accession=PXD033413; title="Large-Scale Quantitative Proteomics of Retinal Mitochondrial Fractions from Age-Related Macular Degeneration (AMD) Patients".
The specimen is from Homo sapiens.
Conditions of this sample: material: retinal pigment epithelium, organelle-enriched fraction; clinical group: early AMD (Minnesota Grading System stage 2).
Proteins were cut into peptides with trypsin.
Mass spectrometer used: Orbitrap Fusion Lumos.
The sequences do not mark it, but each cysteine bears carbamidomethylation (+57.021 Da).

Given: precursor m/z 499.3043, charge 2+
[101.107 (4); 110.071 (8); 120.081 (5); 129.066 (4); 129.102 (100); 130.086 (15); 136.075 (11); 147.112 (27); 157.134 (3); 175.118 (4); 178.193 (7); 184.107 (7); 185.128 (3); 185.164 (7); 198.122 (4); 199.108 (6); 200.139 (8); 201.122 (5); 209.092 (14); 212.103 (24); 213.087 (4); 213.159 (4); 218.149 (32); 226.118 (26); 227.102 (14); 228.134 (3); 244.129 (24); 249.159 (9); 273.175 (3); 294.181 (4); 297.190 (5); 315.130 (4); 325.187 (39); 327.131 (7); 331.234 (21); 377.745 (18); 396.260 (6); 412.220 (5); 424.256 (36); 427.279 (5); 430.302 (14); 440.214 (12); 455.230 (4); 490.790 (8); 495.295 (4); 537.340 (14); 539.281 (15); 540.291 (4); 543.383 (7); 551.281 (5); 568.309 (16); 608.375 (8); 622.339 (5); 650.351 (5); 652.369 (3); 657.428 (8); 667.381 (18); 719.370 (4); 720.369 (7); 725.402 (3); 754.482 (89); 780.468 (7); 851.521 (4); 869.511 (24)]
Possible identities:
1. KDPNIVIAK [almost certain]
Mods: none | Elemental formula: C45H80N12O13 | Monoisotopic mass: 996.5968 Da | Share of listed intensity explained: 82% | From protein: Protein disulfide-isomerase A3 (PDIA3, P30101) | Protein's organism: Homo sapiens | Peptide ends: one end was not made by the enzyme | Order taken from the database: none
Peak identities: 101.107 a1; 129.102 y1-H2O; 130.086 y1-NH3; 147.112 y1; 157.134 int IA-CO; 184.107 int PN-CO; 185.128 int IA; 185.164 int IV-CO; 200.139 y2-H2O; 201.122 y2-NH3; 212.103 int PN; 213.087 int DP; 213.159 int IV; 218.149 y2; 226.118 b2-H2O; 227.102 b2-NH3; 228.134 int NI; 244.129 b2; 325.187 b6-H2O++; 327.131 int DPN; 331.234 y3; 377.745 y7++; 424.256 int PNIV; 430.302 y4; 440.214 int DPNI; 455.230 b4; 490.790 precursor-NH3++; 537.340 int PNIVI; 543.383 y5; 551.281 b5-NH3; 568.309 b5; 608.375 int PNIVIA; 650.351 b6-NH3; 657.428 y6; 667.381 b6; 754.482 y7; 780.468 b7; 869.511 y8